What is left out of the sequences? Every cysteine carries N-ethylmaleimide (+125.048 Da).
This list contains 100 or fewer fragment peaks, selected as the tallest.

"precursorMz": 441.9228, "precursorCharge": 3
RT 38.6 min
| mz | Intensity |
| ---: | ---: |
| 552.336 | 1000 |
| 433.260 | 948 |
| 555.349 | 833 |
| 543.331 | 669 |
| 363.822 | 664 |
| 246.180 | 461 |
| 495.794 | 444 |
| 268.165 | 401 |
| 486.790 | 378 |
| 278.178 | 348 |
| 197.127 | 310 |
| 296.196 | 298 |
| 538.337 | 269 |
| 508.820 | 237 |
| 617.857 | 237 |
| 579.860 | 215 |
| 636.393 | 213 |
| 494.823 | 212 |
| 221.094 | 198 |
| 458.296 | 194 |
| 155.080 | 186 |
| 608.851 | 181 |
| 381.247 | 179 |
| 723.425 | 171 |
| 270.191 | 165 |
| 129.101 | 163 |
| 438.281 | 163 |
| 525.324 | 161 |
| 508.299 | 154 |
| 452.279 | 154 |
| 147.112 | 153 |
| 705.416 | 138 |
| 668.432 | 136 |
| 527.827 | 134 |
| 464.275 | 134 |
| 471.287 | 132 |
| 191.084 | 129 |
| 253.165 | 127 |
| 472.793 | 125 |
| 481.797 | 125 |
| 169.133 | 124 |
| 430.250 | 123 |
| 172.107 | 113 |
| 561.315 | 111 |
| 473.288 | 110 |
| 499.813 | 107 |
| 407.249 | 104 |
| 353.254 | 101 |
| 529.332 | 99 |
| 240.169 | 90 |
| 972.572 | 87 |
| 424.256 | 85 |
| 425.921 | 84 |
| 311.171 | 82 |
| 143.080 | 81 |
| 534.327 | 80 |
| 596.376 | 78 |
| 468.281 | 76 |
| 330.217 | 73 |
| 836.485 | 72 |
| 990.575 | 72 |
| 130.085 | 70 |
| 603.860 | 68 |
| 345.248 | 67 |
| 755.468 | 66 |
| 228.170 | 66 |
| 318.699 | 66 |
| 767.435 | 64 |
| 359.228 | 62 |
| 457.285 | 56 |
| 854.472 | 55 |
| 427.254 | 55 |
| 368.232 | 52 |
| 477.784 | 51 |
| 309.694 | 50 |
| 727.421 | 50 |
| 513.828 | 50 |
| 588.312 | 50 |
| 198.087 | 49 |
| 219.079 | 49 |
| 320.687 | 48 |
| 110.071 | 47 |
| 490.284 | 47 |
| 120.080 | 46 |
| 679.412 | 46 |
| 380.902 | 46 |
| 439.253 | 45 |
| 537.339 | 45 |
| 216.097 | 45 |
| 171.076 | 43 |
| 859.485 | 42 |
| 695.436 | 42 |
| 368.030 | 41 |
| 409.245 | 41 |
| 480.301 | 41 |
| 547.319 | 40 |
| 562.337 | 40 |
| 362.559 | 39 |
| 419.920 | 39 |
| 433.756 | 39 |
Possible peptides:
1) LRHTKPGLLSMA (near certain)
Elemental formula: C58H102N18O15S; Backbone bonds with an ion: 8 of 11; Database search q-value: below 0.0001; Cleavage: one end was not made by the enzyme; Residues whose order the peaks leave open: L1-R2, P6-L8
Peak annotations: 552.336 is b10^2 | 543.331 is b10-H2O^2 | 268.165 is int(PGL) | 508.820 is b9^2 | 617.857 is b11^2 | 636.393 is b5 | 221.094 is y2 | 608.851 is b11-H2O^2 | 381.247 is int(PGLL) | 270.191 is b2 | 508.299 is b4 | 452.279 is b8^2 | 253.165 is b2-NH3 | 499.813 is b9-H2O^2 | 407.249 is b3 | 468.281 is int(PGLLS) | 318.699 is b5^2 | 309.694 is b5-H2O^2 | 110.071 is imm H | 490.284 is b4-H2O | 480.301 is a4

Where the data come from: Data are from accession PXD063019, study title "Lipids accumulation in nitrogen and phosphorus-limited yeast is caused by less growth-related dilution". Species in the dataset: Yarrowia lipolytica and Rhodotorula toruloides. Conditions of this sample: strain: IFO0880; material: cells; method: label-free data-dependent acquisition, Orbitrap Fusion Lumos. The peptides result from digestion with trypsin. The experiment used HCD for fragmentation.